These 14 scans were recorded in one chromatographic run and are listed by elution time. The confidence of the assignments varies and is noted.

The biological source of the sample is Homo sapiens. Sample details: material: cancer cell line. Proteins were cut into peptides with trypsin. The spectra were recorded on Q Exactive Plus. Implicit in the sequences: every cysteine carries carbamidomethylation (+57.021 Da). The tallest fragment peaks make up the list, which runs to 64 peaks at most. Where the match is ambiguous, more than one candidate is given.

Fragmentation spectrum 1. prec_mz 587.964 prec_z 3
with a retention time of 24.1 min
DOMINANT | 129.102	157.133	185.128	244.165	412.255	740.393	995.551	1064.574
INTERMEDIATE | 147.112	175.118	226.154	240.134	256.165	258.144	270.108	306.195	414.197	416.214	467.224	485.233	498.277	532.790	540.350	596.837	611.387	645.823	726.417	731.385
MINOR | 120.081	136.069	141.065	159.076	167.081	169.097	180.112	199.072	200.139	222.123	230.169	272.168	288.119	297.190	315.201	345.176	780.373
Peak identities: [(129.102, "y1-H2O"), (141.065, "int. AS-H2O"), (147.112, "y1"), (157.133, "a2"), (159.076, "int. AS"), (169.097, "int. PA"), (185.128, "b2"), (200.139, "int. AK"), (226.154, "y2-H2O"), (240.134, "int. EK-H2O"), (244.165, "y2"), (256.165, "b3"), (258.144, "int. EK"), (270.108, "int. ASE-H2O"), (288.119, "int. ASE"), (297.190, "y3-H2O"), (306.195, "y6²⁺"), (315.201, "y3"), (345.176, "int. SEK"), (412.255, "y4"), (416.214, "int. ASEK"), (498.277, "y10²⁺"), (532.790, "y11-H3PO4²⁺"), (540.350, "y5"), (596.837, "y12-H3PO4²⁺"), (611.387, "y6"), (645.823, "y12²⁺"), (726.417, "y7"), (740.393, "y15-H3PO4²⁺"), (780.373, "y15-H2O²⁺"), (995.551, "y10"), (1064.574, "y11-H3PO4")]
Potential peptides:
1) ALASEKS[Phospho]PTADAKPAPK (confidence 0.99)
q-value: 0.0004 | Source protein: Ladinin-1 (LAD1, O00515)

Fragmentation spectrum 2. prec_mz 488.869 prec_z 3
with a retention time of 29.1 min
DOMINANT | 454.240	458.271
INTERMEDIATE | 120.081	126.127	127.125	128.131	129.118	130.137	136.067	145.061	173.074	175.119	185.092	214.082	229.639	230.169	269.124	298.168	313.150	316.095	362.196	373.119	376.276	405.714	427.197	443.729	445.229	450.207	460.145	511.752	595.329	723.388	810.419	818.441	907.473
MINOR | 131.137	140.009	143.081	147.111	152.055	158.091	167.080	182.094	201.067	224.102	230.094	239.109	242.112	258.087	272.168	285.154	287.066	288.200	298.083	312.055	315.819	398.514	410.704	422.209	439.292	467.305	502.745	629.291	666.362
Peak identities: [(145.061, "b2"), (158.091, "y1-NH3"), (167.080, "int. PS-H2O"), (175.119, "y1"), (185.092, "int. PS"), (214.082, "b3-H3PO4"), (224.102, "int. PSG-H2O"), (229.639, "y4²⁺"), (242.112, "int. PSG"), (298.168, "y5²⁺"), (312.055, "b3"), (313.150, "int. PSGA"), (362.196, "y7²⁺"), (405.714, "y8²⁺"), (445.229, "y9-H2O²⁺"), (450.207, "int. PSGAH"), (454.240, "y9²⁺"), (458.271, "y4"), (460.145, "b5-H3PO4"), (502.745, "y10-H2O²⁺"), (511.752, "y10²⁺"), (595.329, "y5"), (666.362, "y6"), (723.388, "y7"), (810.419, "y8"), (907.473, "y9")]
Potential peptides:
1) SGS[Phospho]MDPSGAHPSVR (confidence 0.85)
2) S[Phospho]GSMDPSGAHPSVR (confidence 0.15)
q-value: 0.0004 | Source protein: KH domain-containing, RNA-binding, signal transduction-associated protein 1 (KHDRBS1, Q07666)

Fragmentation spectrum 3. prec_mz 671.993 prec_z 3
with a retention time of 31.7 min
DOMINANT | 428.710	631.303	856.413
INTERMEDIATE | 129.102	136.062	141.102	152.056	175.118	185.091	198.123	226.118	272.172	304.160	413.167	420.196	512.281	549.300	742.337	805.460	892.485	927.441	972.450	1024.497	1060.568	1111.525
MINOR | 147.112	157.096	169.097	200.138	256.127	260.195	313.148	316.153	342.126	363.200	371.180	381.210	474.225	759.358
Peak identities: [(141.102, "int. PA-CO"), (157.096, "int. SP-CO"), (169.097, "int. PA"), (175.118, "y1"), (185.091, "int. SP"), (198.123, "int. PQ-CO"), (200.138, "b2"), (226.118, "int. PQ"), (256.127, "int. SPA"), (304.160, "y2"), (316.153, "y5²⁺"), (371.180, "y6-H2O²⁺"), (381.210, "int. PPVS"), (420.196, "y7-NH3²⁺"), (428.710, "y7²⁺"), (512.281, "b5-H3PO4"), (549.300, "int. PPVSPA"), (631.303, "y5"), (742.337, "y6-NH3"), (759.358, "y6"), (805.460, "b8-H3PO4"), (856.413, "y7"), (892.485, "b9-H3PO4"), (927.441, "y8"), (972.450, "b9-H2O"), (1024.497, "y9"), (1060.568, "b11-H3PO4"), (1111.525, "y10")]
Potential peptides:
1) AKTQT[Phospho]PPVSPAPQPTEER (confidence 0.85)
2) AKT[Phospho]QTPPVSPAPQPTEER (confidence 0.10)
Source protein: Src substrate cortactin (CTTN, Q14247)

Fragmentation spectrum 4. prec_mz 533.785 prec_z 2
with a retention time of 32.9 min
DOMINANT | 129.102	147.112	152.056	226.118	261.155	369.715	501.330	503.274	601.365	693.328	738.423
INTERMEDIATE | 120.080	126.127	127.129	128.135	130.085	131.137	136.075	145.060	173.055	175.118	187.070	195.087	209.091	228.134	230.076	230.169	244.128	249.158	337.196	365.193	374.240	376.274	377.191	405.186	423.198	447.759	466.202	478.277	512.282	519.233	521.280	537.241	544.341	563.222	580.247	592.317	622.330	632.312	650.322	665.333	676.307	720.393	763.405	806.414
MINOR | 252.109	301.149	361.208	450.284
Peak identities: [(129.102, "y1-H2O"), (130.085, "y1-NH3"), (147.112, "y1"), (244.128, "y2-NH3"), (261.155, "y2"), (374.240, "y3"), (544.341, "y5"), (563.222, "b5-NH3"), (580.247, "b5"), (665.333, "a6"), (676.307, "b6-NH3"), (693.328, "b6"), (806.414, "b7")]
Potential peptides:
1) KS[Phospho]INGLINK (confidence 0.99)
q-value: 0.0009 | Source protein: Pre-mRNA-splicing factor CWC22 homolog (CWC22, Q9HCG8)

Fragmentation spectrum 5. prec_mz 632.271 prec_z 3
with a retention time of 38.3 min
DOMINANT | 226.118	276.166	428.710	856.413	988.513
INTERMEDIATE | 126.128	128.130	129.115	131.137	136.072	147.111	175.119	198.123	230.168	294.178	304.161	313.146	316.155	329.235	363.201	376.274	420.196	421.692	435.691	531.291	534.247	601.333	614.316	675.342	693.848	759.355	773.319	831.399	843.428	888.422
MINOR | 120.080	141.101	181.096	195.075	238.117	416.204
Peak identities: [(129.115, "R immonium"), (175.119, "y1"), (294.178, "int. PPV"), (304.161, "y2"), (313.146, "b3-H3PO4"), (316.155, "y5²⁺"), (420.196, "y7-NH3²⁺"), (428.710, "y7²⁺"), (534.247, "y4"), (693.848, "y13-H3PO4²⁺"), (759.355, "y6"), (773.319, "b7-H3PO4"), (856.413, "y7")]
Potential peptides:
1) T[Phospho]QTPPVS[Phospho]PAPQPTEER (confidence 0.55)
2) TQT[Phospho]PPVS[Phospho]PAPQPTEER (confidence 0.40)
Source protein: Src substrate cortactin (CTTN, Q14247)

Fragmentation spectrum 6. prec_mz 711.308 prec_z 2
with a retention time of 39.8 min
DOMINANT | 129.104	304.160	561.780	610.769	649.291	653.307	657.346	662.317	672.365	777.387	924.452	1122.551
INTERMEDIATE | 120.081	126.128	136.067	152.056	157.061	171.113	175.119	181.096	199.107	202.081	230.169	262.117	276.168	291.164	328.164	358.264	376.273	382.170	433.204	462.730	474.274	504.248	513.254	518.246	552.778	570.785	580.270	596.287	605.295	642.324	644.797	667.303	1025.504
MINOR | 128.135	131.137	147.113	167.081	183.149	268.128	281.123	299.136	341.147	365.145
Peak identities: [(120.081, "F immonium"), (171.113, "int. PT-CO"), (175.119, "y1"), (181.096, "int. PT-H2O"), (199.107, "int. PT"), (202.081, "b2"), (276.168, "int. FK"), (281.123, "b3-H2O"), (299.136, "b3"), (304.160, "y2"), (382.170, "b4-H2O"), (433.204, "y3"), (462.730, "y7-H3PO4²⁺"), (474.274, "int. PTFK"), (513.254, "y8-H3PO4²⁺"), (561.780, "y9-H3PO4²⁺"), (580.270, "y4"), (605.295, "y10-H3PO4²⁺"), (610.769, "y9²⁺"), (649.291, "y5-H3PO4"), (662.317, "precursor-H3PO4²⁺"), (777.387, "y6-H3PO4"), (924.452, "y7-H3PO4"), (1025.504, "y8-H3PO4"), (1122.551, "y9-H3PO4")]
Potential peptides:
1) NSPTFKS[Phospho]FEER (confidence 0.99)
Source protein: Tumor protein D53 (TPD52L1, Q16890)

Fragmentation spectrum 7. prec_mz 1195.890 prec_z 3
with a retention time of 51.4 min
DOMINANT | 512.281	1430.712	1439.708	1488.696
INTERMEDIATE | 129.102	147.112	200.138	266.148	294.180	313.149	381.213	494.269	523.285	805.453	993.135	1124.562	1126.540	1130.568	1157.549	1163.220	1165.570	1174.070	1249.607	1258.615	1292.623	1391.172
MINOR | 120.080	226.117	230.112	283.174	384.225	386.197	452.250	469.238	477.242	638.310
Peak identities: [(120.080, "F immonium"), (129.102, "y1-H2O"), (147.112, "y1"), (200.138, "b2"), (226.117, "int. PQ"), (230.112, "int. TQ"), (266.148, "int. PAP"), (283.174, "b3-H2O"), (294.180, "y2"), (381.213, "y3"), (452.250, "y4"), (512.281, "b5-H3PO4"), (523.285, "y5"), (638.310, "y6"), (805.453, "b8-H3PO4"), (1126.540, "y10"), (1163.220, "precursor-H3PO4³⁺"), (1165.570, "y21-H3PO4²⁺"), (1249.607, "y23-H3PO4²⁺"), (1391.172, "y26-H3PO4²⁺"), (1439.708, "y27-H3PO4²⁺"), (1488.696, "y27²⁺")]
Potential peptides:
1) AKTQT[Phospho]PPVSPAPQPTEERLPSS[Phospho]PVYEDAASFK (confidence 0.35)
2) AKT[Phospho]QTPPVSPAPQPTEERLPSS[Phospho]PVYEDAASFK (confidence 0.25)
3) AKTQT[Phospho]PPVS[Phospho]PAPQPTEERLPSSPVYEDAASFK (confidence 0.05)
4) AKTQT[Phospho]PPVSPAPQPTEERLPS[Phospho]SPVYEDAASFK (confidence 0.05)

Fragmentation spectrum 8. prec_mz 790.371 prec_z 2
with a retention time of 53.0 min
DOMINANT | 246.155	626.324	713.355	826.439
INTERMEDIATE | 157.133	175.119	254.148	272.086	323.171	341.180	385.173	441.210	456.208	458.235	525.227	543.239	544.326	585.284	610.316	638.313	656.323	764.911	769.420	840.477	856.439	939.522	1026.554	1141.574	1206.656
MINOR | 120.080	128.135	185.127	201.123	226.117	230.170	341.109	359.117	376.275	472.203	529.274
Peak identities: [(157.133, "a2"), (175.119, "y1"), (185.127, "b2"), (201.123, "int. SI"), (246.155, "y2"), (254.148, "b3-H3PO4"), (341.180, "b4-H3PO4"), (441.210, "y4-NH3"), (456.208, "b5-H3PO4"), (458.235, "y4"), (529.274, "y5"), (543.239, "b6-H3PO4"), (626.324, "y6"), (656.323, "b7-H3PO4"), (713.355, "y7"), (826.439, "y8"), (856.439, "b9-H3PO4"), (939.522, "y9"), (1026.554, "y10"), (1141.574, "y11")]
Potential peptides:
1) ALS[Phospho]SDSILSPAPDAR (confidence 0.65)
2) ALSS[Phospho]DSILSPAPDAR (confidence 0.30)
Source protein: Mitotic interactor and substrate of PLK1 (MISP, Q8IVT2)

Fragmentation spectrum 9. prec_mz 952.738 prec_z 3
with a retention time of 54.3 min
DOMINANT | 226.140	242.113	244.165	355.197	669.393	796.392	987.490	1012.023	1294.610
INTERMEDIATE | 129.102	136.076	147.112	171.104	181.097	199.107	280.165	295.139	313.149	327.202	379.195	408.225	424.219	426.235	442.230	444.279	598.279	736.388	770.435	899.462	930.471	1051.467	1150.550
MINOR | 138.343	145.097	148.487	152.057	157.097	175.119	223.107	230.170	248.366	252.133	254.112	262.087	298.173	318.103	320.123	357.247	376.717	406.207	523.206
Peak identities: [(129.102, "y1-H2O"), (136.076, "Y immonium"), (145.097, "a2"), (147.112, "y1"), (157.097, "int. VG"), (181.097, "int. TP-H2O"), (199.107, "int. TP"), (242.113, "b3-H3PO4"), (244.165, "y2"), (262.087, "int. CT"), (280.165, "int. PTV-H2O"), (295.139, "int. PQS-H2O"), (298.173, "int. PTV"), (313.149, "int. PQS"), (355.197, "b4-H3PO4"), (357.247, "y3"), (376.717, "y7-H2O²⁺"), (426.235, "int. PQSL"), (442.230, "b5-H3PO4"), (444.279, "y4"), (669.393, "y6"), (770.435, "y7"), (796.392, "y15²⁺"), (930.471, "y8"), (987.490, "y9"), (1150.550, "y10"), (1294.610, "y12")]
Potential peptides:
1) TAS[Phospho]ISSS[Phospho]PSEGTPTVGSYGCTPQSLPK (confidence 0.20)
2) TASISSS[Phospho]PSEGT[Phospho]PTVGSYGCTPQSLPK (confidence 0.15)
3) T[Phospho]ASISSS[Phospho]PSEGTPTVGSYGCTPQSLPK (confidence 0.10)
4) TAS[Phospho]ISSSPSEGT[Phospho]PTVGSYGCTPQSLPK (confidence 0.10)

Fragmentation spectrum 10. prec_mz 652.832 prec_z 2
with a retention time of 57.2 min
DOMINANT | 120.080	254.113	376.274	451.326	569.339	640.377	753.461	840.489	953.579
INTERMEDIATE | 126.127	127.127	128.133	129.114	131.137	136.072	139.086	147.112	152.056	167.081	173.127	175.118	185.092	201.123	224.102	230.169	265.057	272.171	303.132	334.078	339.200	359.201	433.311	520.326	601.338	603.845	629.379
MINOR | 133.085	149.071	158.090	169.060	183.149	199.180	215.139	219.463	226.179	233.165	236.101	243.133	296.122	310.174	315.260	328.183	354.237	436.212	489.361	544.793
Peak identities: [(129.114, "R immonium"), (158.090, "y1-NH3"), (167.081, "b2-H3PO4"), (173.127, "int. SL-CO"), (175.118, "y1"), (185.092, "int. PS"), (201.123, "int. SL"), (254.113, "b3-H3PO4"), (265.057, "b2"), (272.171, "y2"), (334.078, "b3-H2O"), (359.201, "y3"), (569.339, "y5"), (603.845, "precursor-H3PO4²⁺"), (640.377, "y6"), (753.461, "y7"), (840.489, "y8"), (953.579, "y9")]
Potential peptides:
1) S[Phospho]PSLSLAPLSPR (confidence 0.95)
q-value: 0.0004 | Source protein: Connector enhancer of kinase suppressor of ras 1 (CNKSR1, Q969H4)

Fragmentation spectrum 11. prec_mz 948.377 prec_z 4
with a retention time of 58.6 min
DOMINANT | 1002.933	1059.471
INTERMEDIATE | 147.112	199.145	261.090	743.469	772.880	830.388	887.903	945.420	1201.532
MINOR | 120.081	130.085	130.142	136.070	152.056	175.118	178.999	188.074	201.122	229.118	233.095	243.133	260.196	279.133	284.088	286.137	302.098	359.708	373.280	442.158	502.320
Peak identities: [(130.085, "y1-NH3"), (147.112, "y1"), (201.122, "int. DL-CO"), (229.118, "int. DL"), (233.095, "a2"), (243.133, "int. LE"), (260.196, "y2"), (261.090, "b2"), (286.137, "int. GDL"), (302.098, "int. ADD"), (373.280, "y3"), (502.320, "y4"), (743.469, "y6"), (772.880, "y13²⁺"), (830.388, "y14²⁺"), (887.903, "y15²⁺"), (945.420, "y16²⁺"), (1002.933, "y17²⁺"), (1059.471, "y18²⁺")]
Potential peptides:
1) MES[Phospho]EGGADDSAEEGDLLDDDDNEDRGDDQLELIK (confidence 0.45)
2) MESEGGADDS[Phospho]AEEGDLLDDDDNEDRGDDQLELIK (confidence 0.45)
Source protein: Heterogeneous nuclear ribonucleoproteins C1/C2 (HNRNPC, P07910)

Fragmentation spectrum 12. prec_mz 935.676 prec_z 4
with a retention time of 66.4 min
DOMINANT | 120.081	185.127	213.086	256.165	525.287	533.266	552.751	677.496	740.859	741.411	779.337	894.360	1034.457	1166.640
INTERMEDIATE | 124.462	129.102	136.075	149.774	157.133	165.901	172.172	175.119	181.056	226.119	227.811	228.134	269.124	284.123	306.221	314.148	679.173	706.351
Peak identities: [(120.081, "F immonium"), (157.133, "a2"), (175.119, "y1"), (185.127, "b2"), (213.086, "int. PD"), (226.119, "int. PQ"), (256.165, "b3"), (525.287, "b10-H2O²⁺"), (533.266, "y4"), (552.751, "y9²⁺"), (740.859, "y13-H3PO4²⁺"), (741.411, "b7"), (779.337, "y6"), (894.360, "y7"), (1166.640, "b11")]
Potential peptides:
1) LAALKDEPQTVPDVPSFGES[Phospho]PPLS[Phospho]PIDMDTQER (confidence 0.70)
2) LAALKDEPQTVPDVPS[Phospho]FGESPPLS[Phospho]PIDMDTQER (confidence 0.15)
Source protein: Transcription factor JunD (JUND, P17535)

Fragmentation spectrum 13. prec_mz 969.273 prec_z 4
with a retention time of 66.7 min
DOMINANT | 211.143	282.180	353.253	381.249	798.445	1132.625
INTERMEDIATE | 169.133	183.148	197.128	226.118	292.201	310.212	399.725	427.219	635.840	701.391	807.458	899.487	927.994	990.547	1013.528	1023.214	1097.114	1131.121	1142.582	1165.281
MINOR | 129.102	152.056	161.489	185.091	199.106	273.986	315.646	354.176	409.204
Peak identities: [(169.133, "a2"), (183.148, "int. PL-CO"), (197.128, "b2"), (199.106, "int. TP"), (211.143, "int. PL"), (226.118, "int. PQ"), (282.180, "int. PLA"), (292.201, "b3-H2O"), (310.212, "b3"), (353.253, "a4"), (354.176, "int. PQQ"), (381.249, "b4"), (399.725, "y8²⁺"), (427.219, "int. PITD"), (635.840, "y12²⁺"), (701.391, "y7"), (798.445, "y8"), (807.458, "b8"), (899.487, "y9"), (927.994, "y18²⁺"), (1013.528, "y10"), (1023.214, "y28³⁺"), (1097.114, "y21²⁺"), (1142.582, "y11"), (1165.281, "y32³⁺")]
Potential peptides:
1) VPLAPITDPQQLQLS[Phospho]PLKGLSLVDKENTPPALSGTR (confidence 0.90)
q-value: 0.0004 | Source protein: Ribonucleoside-diphosphate reductase subunit M2 (RRM2, P31350)

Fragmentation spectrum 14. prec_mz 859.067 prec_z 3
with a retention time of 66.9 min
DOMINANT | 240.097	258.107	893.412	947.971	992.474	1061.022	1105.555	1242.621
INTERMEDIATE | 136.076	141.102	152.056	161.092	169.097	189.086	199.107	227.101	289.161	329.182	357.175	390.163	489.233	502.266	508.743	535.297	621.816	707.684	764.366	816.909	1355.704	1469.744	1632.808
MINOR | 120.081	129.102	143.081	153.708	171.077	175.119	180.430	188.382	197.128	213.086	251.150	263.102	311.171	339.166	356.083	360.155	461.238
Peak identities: [(120.081, "F immonium"), (136.076, "Y immonium"), (161.092, "a2"), (171.077, "b2-H2O"), (175.119, "y1"), (189.086, "b2"), (197.128, "int. VP"), (199.107, "int. PE-CO"), (227.101, "int. PE"), (251.150, "int. LH"), (258.107, "b3-H3PO4"), (263.102, "int. DF"), (289.161, "y3"), (356.083, "b3"), (357.175, "b4-H3PO4"), (390.163, "int. PEY"), (489.233, "int. VPEY"), (535.297, "y5"), (621.816, "y11²⁺"), (764.366, "y7"), (816.909, "y14²⁺"), (893.412, "y8"), (947.971, "y16²⁺"), (992.474, "y9"), (1061.022, "y18²⁺"), (1105.555, "y10"), (1242.621, "y11"), (1355.704, "y12"), (1469.744, "y13"), (1632.808, "y14")]
Potential peptides:
1) TSS[Phospho]VPEYVYNLHLVENDFVGGR (confidence 0.85)
2) TS[Phospho]SVPEYVYNLHLVENDFVGGR (confidence 0.10)
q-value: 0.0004 | Source protein: Plakophilin-2 (PKP2, Q99959)